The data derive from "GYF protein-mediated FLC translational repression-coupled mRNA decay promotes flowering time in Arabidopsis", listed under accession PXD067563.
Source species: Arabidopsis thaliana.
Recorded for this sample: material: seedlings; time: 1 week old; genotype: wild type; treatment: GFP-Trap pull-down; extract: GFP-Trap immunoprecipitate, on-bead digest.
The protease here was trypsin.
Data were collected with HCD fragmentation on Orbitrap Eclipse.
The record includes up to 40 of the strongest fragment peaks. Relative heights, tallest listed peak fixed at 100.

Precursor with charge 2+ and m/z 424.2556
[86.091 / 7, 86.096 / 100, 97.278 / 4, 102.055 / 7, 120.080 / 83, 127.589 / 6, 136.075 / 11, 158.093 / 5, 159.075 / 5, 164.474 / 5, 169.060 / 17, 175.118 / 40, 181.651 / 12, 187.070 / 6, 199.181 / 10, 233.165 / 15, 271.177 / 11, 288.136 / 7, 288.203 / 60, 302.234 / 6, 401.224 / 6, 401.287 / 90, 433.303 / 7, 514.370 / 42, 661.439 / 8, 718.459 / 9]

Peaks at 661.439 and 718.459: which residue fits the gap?
The distance between the peaks is 57.020, which fits the residue mass of glycine (G), 57.021.

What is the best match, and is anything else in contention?
EGFLLLR [0.99]

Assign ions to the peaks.
86.096 imm(L/I), 102.055 a1, 120.080 imm(F), 158.093 y1-NH3, 159.075 a2, 169.060 b2-H2O, 175.118 y1, 187.070 b2, 271.177 y2-NH3, 288.203 y2, 401.287 y3, 514.370 y4, 661.439 y5, 718.459 y6

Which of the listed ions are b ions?
b2.

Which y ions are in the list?
y1, y2, y3, y4, y5 and y6.

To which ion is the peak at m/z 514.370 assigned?
The peak at m/z 514.370 comes from y4, that is, the last 4 residues (LLLR), charge 1+.